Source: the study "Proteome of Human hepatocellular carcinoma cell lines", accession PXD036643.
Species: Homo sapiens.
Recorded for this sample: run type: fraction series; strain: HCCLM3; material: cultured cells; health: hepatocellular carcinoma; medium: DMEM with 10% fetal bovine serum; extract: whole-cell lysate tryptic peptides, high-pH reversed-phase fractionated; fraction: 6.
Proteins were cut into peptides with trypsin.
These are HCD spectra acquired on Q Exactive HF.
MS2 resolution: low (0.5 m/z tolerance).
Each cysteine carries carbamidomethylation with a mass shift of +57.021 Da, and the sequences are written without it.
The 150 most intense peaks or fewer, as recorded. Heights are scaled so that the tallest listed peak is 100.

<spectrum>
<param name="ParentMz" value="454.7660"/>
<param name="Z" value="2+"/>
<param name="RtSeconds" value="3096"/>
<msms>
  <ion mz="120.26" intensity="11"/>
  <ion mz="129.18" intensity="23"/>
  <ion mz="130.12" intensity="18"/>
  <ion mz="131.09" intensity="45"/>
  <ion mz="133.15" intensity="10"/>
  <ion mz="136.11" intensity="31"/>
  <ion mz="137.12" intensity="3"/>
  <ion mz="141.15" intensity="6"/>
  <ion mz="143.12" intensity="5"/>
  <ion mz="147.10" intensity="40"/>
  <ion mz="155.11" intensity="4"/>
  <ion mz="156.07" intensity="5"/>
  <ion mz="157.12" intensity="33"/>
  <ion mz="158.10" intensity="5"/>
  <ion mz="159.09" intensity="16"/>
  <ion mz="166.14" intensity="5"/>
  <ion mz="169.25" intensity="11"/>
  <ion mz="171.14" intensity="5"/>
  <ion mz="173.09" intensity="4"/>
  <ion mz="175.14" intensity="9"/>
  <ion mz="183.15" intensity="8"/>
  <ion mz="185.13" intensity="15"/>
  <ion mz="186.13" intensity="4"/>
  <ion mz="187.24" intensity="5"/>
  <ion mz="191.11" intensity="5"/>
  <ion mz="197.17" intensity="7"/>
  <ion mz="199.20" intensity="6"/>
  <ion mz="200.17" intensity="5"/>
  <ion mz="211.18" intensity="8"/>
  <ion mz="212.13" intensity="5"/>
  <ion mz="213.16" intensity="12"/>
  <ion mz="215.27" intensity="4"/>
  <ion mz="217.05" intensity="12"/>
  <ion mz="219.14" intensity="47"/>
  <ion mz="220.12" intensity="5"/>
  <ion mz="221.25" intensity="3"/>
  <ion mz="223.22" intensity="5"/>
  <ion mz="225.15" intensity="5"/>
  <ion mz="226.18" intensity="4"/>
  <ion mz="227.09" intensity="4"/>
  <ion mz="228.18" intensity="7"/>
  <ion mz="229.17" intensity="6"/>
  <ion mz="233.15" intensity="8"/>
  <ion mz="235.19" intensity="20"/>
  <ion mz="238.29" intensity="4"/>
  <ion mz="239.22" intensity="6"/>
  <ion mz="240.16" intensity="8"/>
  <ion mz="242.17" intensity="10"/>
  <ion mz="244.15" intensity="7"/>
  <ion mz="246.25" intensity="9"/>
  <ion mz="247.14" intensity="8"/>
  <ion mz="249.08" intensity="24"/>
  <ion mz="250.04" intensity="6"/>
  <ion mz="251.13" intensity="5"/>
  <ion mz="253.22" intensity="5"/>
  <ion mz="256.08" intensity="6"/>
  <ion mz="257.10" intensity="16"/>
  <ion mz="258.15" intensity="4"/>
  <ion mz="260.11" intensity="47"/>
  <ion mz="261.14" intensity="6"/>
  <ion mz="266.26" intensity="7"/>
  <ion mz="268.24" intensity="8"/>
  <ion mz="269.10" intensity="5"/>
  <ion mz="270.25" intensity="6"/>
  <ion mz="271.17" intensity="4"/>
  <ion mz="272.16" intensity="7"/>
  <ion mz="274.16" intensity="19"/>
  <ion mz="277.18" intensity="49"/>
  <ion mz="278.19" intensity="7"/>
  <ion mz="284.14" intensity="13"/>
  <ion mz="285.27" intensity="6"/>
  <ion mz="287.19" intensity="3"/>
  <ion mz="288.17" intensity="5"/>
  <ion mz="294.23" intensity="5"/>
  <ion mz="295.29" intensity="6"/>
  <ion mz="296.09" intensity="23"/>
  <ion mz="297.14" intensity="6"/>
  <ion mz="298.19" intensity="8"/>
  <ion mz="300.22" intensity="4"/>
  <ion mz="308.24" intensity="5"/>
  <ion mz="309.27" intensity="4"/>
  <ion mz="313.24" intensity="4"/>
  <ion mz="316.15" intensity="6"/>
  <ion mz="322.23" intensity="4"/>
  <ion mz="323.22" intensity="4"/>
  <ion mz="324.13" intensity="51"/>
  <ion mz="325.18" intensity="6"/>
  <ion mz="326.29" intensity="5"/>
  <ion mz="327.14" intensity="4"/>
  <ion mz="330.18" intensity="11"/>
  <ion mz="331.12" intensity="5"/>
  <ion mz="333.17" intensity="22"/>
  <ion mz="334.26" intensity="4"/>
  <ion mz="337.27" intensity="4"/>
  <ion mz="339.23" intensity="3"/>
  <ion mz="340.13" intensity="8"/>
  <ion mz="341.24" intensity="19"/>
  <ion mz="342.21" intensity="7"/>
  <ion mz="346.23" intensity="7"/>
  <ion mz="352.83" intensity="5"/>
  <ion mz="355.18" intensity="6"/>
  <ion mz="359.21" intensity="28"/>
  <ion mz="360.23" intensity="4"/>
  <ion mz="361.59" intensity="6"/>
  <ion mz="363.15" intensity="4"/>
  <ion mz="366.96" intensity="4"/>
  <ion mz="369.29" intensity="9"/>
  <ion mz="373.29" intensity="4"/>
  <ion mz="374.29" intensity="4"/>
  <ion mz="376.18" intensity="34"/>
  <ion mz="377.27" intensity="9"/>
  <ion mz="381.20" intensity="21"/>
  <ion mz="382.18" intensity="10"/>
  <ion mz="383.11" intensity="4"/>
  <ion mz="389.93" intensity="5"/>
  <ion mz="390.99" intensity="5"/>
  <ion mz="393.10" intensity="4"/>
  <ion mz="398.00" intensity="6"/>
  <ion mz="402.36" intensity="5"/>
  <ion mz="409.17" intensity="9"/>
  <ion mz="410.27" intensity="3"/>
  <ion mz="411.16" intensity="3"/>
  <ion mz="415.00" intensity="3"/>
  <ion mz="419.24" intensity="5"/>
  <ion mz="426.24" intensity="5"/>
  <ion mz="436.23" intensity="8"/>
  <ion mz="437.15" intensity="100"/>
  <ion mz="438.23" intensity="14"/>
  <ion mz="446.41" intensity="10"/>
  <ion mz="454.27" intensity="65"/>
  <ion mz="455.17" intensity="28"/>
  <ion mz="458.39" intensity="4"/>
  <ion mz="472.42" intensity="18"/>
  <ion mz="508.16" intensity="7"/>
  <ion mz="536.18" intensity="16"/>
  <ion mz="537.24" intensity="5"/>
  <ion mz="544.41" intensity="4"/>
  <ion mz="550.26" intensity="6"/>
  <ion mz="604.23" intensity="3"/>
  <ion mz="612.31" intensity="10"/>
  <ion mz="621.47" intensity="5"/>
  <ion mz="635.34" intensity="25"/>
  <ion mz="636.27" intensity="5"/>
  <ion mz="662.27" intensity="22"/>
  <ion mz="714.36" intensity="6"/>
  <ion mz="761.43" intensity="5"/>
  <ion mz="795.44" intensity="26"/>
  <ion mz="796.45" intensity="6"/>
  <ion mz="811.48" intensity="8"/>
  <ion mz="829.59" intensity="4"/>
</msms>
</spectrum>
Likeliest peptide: LCYLVLK, probability 0.99
PTMs: only the fixed ones
Monoisotopic mass: 907.5201 Da
Bonds covered: 6 of 6
Observed mass: 907.517 Da
What each peak is:
b3	437.15
y2	260.11
y1	147.10
Imm-Y	136.11
y3	359.21
y6	795.44
y5	635.34
b2	274.16
y3-H2O	341.24
y4	472.42
b3 13C	438.23
y2-H2O	242.17
a3	409.17
y6 13C	796.45
b4	550.26
b2-H2O	256.08
y5 13C	636.27
b3-H2O	419.24
y3 13C	360.23